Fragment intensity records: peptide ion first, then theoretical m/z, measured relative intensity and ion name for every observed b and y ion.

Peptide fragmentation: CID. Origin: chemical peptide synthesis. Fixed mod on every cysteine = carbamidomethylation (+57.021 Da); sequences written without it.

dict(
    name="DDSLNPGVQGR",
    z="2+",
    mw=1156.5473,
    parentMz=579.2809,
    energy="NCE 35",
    msms={231.061: (2, "b_2"), 232.140: (4, "y_2"), 318.093: (7, "b_3"), 360.199: (16, "y_3"), 364.196: (1, "y_7++"), 431.177: (10, "b_4"), 459.267: (2, "y_4"), 464.254: (6, "y_9++"), 516.289: (3, "y_5"), 545.220: (52, "b_5"), 613.342: (100, "y_6"), 642.273: (2, "b_6"), 699.294: (1, "b_7"), 727.385: (35, "y_7"), 798.363: (10, "b_8"), 840.469: (3, "y_8"), 926.421: (4, "b_9"), 927.501: (3, "y_9")}
)

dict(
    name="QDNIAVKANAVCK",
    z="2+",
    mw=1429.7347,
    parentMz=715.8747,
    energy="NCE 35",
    msms={244.093: (8, "b_2"), 307.143: (31, "y_2"), 358.136: (3, "b_3"), 385.214: (1, "b_7++"), 395.716: (2, "y_7++"), 406.212: (18, "y_3"), 445.250: (1, "y_8++"), 471.220: (2, "b_4"), 477.249: (17, "y_4"), 477.754: (4, "b_9++"), 513.272: (1, "b_10++"), 542.257: (2, "b_5"), 591.292: (39, "y_5"), 594.332: (42, "y_11++"), 641.325: (8, "b_6"), 642.822: (4, "b_12++"), 651.845: (15, "y_12++"), 662.329: (100, "y_6"), 769.420: (15, "b_7"), 790.424: (2, "y_7"), 840.457: (7, "b_8"), 954.500: (3, "b_9"), 1025.537: (5, "b_10"), 1073.614: (2, "y_10"), 1124.606: (9, "b_11"), 1187.656: (7, "y_11"), 1284.636: (10, "b_12"), 1302.683: (2, "y_12")}
)

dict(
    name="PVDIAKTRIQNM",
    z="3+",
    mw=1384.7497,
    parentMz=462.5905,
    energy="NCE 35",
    msms={150.058: (8, "y_1"), 197.128: (12, "b_2"), 264.101: (8, "y_2"), 312.155: (13, "b_3"), 331.176: (4, "y_5++"), 363.213: (4, "b_7++"), 381.700: (2, "y_6++"), 392.160: (5, "y_3"), 425.239: (16, "b_4"), 441.264: (21, "b_8++"), 445.747: (39, "y_7++"), 481.266: (7, "y_8++"), 496.277: (7, "b_5"), 497.806: (5, "b_9++"), 505.244: (2, "y_4"), 537.808: (21, "y_9++"), 561.835: (15, "b_10++"), 595.322: (100, "y_10++"), 618.857: (75, "b_11++"), 624.372: (4, "b_6"), 644.856: (65, "y_11++"), 661.345: (4, "y_5"), 725.419: (2, "b_7"), 762.393: (9, "y_6"), 890.488: (1, "y_7")}
)

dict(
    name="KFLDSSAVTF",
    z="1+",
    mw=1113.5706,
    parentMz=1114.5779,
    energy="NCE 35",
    msms={389.255: (3, "b_3"), 504.282: (17, "b_4"), 591.314: (5, "b_5"), 611.304: (1, "y_6"), 678.346: (6, "b_6"), 749.383: (23, "b_7"), 848.451: (100, "b_8"), 949.499: (53, "b_9"), 986.483: (1, "y_9")}
)

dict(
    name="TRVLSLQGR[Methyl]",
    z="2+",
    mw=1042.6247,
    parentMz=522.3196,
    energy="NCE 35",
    msms={189.135: (13, "y_1"), 244.153: (2, "y_4++"), 246.156: (5, "y_2"), 258.156: (26, "b_2"), 287.669: (1, "y_5++"), 335.716: (1, "b_6++"), 344.211: (1, "y_6++"), 357.224: (8, "b_3"), 374.215: (13, "y_3"), 393.745: (1, "y_7++"), 399.745: (1, "b_7++"), 428.256: (3, "b_8++"), 470.309: (21, "b_4"), 471.796: (15, "y_8++"), 487.299: (15, "y_4"), 557.341: (11, "b_5"), 574.331: (53, "y_5"), 670.425: (21, "b_6"), 687.415: (68, "y_6"), 786.483: (100, "y_7"), 798.483: (30, "b_7"), 855.505: (39, "b_8")}
)

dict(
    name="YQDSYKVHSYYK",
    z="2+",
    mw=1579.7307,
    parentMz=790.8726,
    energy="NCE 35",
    msms={292.129: (39, "b_2"), 310.176: (28, "y_2"), 407.156: (33, "b_3"), 462.751: (2, "y_7++"), 473.239: (20, "y_3"), 494.188: (11, "b_4"), 511.241: (6, "b_8++"), 544.282: (4, "y_8++"), 554.757: (6, "b_9++"), 560.271: (74, "y_4"), 587.798: (22, "y_9++"), 636.288: (37, "b_10++"), 645.312: (46, "y_10++"), 657.251: (19, "b_5"), 697.330: (96, "y_5"), 709.341: (48, "y_11++"), 717.820: (85, "b_11++"), 796.399: (22, "y_6"), 884.415: (57, "b_7"), 924.494: (61, "y_7"), 1021.474: (70, "b_8"), 1087.557: (41, "y_8"), 1108.506: (30, "b_9"), 1174.589: (59, "y_9"), 1271.569: (67, "b_10"), 1289.616: (100, "y_10"), 1417.675: (4, "y_11"), 1434.632: (26, "b_11")}
)

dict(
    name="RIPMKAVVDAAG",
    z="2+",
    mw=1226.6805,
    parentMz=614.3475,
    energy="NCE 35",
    msms={270.192: (32, "b_2"), 333.140: (2, "y_4"), 349.213: (2, "b_6++"), 365.708: (2, "y_8++"), 367.245: (3, "b_3"), 398.747: (9, "b_7++"), 431.229: (5, "y_9++"), 432.209: (5, "y_5"), 448.281: (11, "b_8++"), 479.755: (1, "y_10++"), 498.286: (22, "b_4"), 505.794: (61, "b_9++"), 531.277: (5, "y_6"), 536.297: (5, "y_11++"), 541.313: (33, "b_10++"), 576.832: (100, "b_11++"), 602.314: (6, "y_7"), 626.381: (20, "b_5"), 697.418: (21, "b_6"), 730.409: (4, "y_8"), 796.486: (27, "b_7"), 861.450: (2, "y_9"), 895.555: (21, "b_8"), 958.503: (10, "y_10"), 1010.582: (5, "b_9"), 1071.587: (3, "y_11"), 1081.619: (3, "b_10")}
)

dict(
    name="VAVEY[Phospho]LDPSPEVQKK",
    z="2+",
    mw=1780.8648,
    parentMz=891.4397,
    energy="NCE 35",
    msms={399.224: (2, "b_4"), 403.266: (2, "y_3"), 456.761: (1, "y_8++"), 502.335: (4, "y_4"), 570.817: (1, "y_10++"), 642.253: (9, "b_5"), 692.331: (2, "y_11++"), 728.430: (15, "y_6"), 755.338: (7, "b_6"), 756.853: (4, "y_12++"), 806.387: (6, "y_13++"), 815.462: (4, "y_7"), 870.365: (46, "b_7"), 912.515: (100, "y_8"), 1027.542: (14, "y_9"), 1054.449: (3, "b_9"), 1140.626: (7, "y_10"), 1280.545: (2, "b_11"), 1379.613: (1, "b_12"), 1383.656: (2, "y_11"), 1507.672: (1, "b_13")}
)

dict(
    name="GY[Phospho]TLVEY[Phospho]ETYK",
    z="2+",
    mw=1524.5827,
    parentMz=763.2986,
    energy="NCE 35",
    msms={301.058: (7, "b_2"), 310.176: (3, "y_2"), 392.152: (2, "y_5++"), 402.106: (17, "b_3"), 411.224: (3, "y_3"), 506.207: (4, "y_7++"), 515.190: (13, "b_4"), 540.266: (13, "y_4"), 613.273: (4, "y_9++"), 614.259: (41, "b_5"), 734.788: (100, "y_10++"), 743.301: (28, "b_6"), 783.296: (23, "y_5"), 912.339: (84, "y_6"), 986.331: (7, "b_7"), 1011.407: (41, "y_7"), 1115.373: (1, "b_8"), 1124.491: (8, "y_8"), 1216.421: (3, "b_9"), 1225.539: (10, "y_9"), 1379.484: (3, "b_10")}
)